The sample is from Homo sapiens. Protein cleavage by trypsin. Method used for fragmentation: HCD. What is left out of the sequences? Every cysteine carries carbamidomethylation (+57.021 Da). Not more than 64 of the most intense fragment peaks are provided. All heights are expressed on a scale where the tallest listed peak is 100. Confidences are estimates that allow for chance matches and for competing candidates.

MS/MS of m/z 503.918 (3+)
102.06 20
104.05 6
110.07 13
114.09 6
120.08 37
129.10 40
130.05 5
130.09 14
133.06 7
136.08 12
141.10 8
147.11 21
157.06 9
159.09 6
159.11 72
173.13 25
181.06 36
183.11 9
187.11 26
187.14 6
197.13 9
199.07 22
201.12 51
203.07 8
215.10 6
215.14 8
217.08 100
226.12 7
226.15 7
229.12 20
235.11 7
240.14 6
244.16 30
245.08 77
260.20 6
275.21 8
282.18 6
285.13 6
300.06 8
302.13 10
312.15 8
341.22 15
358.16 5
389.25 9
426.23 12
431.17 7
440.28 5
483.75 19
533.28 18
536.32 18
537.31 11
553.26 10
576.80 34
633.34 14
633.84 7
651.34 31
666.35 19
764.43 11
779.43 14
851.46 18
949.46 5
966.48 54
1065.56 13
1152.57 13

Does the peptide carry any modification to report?
No modification to report.

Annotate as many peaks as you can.
102.06 [imm E]; 120.08 [imm F]; 129.10 [y1-H2O]; 130.09 [y1-NH3]; 147.11 [y1]; 159.11 [int. SV-CO]; 173.13 [int. IS-CO]; 183.11 [int. IS-H2O]; 187.11 [int. SV]; 201.12 [int. IS]; 203.07 [int. DS]; 215.10 [int. VD]; 217.08 [a2]; 229.12 [int. LD]; 245.08 [b2]; 275.21 [y2]; 302.13 [int. SVD]; 358.16 [b3]; 389.25 [y3]; 426.23 [y7++]; 483.75 [y8++]; 533.28 [y9++]; 536.32 [y4]; 576.80 [y10++]; 633.34 [y11++]; 651.34 [y5]; 764.43 [y6]; 851.46 [y7]; 949.46 [y8-NH3]; 966.48 [y8]; 1065.56 [y9]

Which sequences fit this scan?
DEISVDSLDFNKK [99%]

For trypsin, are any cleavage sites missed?
1 altogether: after K12.